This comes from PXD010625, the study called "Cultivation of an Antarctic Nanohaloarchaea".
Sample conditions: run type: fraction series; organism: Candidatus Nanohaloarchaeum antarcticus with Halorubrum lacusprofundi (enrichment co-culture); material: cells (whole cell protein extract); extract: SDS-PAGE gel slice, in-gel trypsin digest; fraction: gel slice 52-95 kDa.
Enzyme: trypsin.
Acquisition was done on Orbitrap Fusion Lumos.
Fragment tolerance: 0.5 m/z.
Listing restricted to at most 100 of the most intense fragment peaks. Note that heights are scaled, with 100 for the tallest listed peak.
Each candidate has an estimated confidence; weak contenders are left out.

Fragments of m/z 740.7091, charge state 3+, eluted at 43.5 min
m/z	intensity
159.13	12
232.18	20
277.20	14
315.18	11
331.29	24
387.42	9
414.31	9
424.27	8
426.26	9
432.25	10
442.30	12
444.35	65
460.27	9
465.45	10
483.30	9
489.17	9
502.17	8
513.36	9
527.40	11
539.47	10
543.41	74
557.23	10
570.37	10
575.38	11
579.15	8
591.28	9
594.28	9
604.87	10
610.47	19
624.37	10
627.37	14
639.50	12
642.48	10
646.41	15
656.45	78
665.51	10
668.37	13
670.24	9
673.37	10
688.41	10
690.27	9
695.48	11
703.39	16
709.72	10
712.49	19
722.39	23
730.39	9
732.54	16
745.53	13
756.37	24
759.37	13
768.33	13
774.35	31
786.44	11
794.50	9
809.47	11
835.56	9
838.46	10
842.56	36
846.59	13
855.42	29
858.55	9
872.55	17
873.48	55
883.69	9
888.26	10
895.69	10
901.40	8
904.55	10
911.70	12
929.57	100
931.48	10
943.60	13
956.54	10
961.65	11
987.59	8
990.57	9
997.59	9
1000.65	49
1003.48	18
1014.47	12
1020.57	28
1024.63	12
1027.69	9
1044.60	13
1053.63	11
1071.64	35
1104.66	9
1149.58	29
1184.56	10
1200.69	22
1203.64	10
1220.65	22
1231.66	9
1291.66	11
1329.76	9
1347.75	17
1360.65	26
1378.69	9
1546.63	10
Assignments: 232.18 y2; 331.29 y3; 444.35 y4; 543.41 y5; 656.45 y6; 842.56 y7; 929.57 y8; 465.45 y8++; 1000.65 y9; 1071.64 y10; 1200.69 y11; 1347.75 y12; 759.37 y14++; 460.27 b5; 703.39 b7; 774.35 b8; 873.48 b9; 1020.57 b10; 1149.58 b11; 575.38 b11++; 1220.65 b12; 1291.66 b13; 646.41 b13++; 1378.69 b14; 639.50 y6-NH3; 557.23 b6-NH3; 756.37 b8-H2O; 855.42 b9-H2O; 1360.65 b14-H2O; 432.25 a5
Ranked matches:
  SGTDVNEAVFEAASE(cam)LVIVGR (prob. 90%)
Modifications: carbamidomethylation on E15
Formula: C95H154N26O35
Mass error: -0.7 ppm
Matched intensity: 54%
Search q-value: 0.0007
Precursor neutral mass: 2219.105 Da